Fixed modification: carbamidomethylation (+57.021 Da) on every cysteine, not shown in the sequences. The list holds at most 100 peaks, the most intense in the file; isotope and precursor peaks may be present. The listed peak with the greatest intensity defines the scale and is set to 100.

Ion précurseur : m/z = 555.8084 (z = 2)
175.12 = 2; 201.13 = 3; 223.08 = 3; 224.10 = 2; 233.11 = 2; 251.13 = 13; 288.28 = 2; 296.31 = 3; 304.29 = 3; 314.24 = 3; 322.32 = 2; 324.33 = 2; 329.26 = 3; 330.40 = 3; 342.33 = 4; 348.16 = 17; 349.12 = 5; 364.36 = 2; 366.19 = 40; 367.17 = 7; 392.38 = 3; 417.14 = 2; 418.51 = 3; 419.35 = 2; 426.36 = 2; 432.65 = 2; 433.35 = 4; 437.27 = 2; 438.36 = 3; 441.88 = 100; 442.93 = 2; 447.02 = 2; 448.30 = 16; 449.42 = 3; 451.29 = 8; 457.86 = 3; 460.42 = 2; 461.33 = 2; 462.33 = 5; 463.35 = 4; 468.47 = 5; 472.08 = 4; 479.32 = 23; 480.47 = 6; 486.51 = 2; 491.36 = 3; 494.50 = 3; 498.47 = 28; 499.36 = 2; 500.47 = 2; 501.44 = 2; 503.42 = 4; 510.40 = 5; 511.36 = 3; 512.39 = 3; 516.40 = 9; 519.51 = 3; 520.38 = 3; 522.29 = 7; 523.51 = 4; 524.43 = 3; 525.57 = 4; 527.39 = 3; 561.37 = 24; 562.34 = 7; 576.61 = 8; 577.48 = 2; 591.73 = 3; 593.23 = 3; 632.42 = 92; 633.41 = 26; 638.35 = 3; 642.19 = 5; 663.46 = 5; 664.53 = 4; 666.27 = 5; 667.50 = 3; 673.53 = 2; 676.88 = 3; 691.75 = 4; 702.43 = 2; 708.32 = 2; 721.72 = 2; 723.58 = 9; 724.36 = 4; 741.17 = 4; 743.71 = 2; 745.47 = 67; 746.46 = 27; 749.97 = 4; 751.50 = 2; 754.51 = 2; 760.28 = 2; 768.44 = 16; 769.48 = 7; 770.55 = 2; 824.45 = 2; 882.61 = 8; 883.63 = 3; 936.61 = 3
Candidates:
1. DIHLALCLR	0.99
Mods: only the fixed ones
Chemical formula: C48H83N15O13S
Calculated monoisotopic mass: 1109.6015 Da
Source protein: Histone H3 (TCDM_14033, V5BEW0)
Taxon: Trypanosoma cruzi
Order not fixed by the main ion series: none
Fragment assignments: 441.88 is y7++ | 632.42 is y5 | 745.47 is y6 | 366.19 is b3 | 498.47 is y8++ | 746.46 is y6 isotope | 633.41 is y5 isotope | 561.37 is y4 | 479.32 is b4 | 348.16 is b3-H2O | 448.30 is y3 | 882.61 is y7 | 367.17 is b3 isotope | 562.34 is y4 isotope | 480.47 is b4 isotope | 663.46 is b6 | 883.63 is y7 isotope | 936.61 is b8 | 449.42 is y3 isotope | 201.13 is a2 | 461.33 is b4-H2O | 288.28 is y2

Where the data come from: Taxonomy: Trypanosoma cruzi Dm28c. Recorded for this sample: strain: Dm28c; genotype: wild type. Enzymatic digestion was performed using trypsin. The instrument in this experiment was LTQ Orbitrap XL ETD. Fragment m/z values are accurate only to about 0.5.